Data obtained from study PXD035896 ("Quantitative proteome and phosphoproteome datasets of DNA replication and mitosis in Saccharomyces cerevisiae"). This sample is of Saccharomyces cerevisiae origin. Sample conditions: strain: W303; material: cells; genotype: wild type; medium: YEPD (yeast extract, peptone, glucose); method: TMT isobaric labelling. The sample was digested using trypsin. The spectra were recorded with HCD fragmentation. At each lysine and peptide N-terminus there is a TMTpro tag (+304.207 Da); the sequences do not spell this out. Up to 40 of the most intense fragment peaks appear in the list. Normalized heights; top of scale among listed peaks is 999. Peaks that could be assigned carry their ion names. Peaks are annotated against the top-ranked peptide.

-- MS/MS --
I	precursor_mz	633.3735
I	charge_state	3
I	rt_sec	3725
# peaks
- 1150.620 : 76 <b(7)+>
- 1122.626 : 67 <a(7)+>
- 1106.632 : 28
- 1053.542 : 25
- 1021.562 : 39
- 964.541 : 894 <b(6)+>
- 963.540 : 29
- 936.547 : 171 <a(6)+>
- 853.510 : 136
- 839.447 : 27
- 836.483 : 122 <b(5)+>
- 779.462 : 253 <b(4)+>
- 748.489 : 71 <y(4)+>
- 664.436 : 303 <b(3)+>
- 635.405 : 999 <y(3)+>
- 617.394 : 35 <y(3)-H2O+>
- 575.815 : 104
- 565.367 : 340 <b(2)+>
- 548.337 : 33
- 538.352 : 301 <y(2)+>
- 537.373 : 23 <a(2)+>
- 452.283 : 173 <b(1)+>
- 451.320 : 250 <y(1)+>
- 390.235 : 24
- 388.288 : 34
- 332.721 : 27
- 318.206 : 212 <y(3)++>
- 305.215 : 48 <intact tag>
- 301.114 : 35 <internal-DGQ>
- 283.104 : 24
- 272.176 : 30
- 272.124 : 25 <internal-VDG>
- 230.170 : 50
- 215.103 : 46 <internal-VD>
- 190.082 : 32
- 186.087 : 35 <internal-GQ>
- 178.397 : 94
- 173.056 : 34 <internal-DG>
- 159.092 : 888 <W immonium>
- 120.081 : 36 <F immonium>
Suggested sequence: FIVDGQWLPSK, probability 99%
Chemical formula: C78[13C]14H142N16[15N]4O22 | Calculated monoisotopic mass: 1897.0959 Da | Bonds covered: 10 of 10 | Taxon: Saccharomyces cerevisiae | Residues whose order the peaks leave open: none